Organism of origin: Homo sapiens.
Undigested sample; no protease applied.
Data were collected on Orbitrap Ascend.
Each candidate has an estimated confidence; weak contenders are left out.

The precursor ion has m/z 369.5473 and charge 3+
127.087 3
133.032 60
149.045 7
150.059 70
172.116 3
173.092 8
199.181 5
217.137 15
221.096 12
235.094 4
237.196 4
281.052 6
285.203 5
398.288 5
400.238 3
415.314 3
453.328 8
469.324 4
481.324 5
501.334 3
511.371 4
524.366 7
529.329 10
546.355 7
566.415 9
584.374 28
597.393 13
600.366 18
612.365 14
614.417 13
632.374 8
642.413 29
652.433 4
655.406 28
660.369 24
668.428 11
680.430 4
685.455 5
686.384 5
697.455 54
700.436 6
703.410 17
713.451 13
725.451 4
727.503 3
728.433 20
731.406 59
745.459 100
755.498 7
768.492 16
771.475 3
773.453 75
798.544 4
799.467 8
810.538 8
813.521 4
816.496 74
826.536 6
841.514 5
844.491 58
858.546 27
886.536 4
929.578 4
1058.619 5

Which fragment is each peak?
150.059 = y1, 221.096 = y2, 285.203 = b2, 398.288 = b3, 501.334 = a4, 529.329 = b4, 632.374 = a5, 660.369 = b5, 745.459 = a6, 773.453 = b6, 858.546 = a7, 886.536 = b7

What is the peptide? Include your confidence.
* RKLMMILAM | very high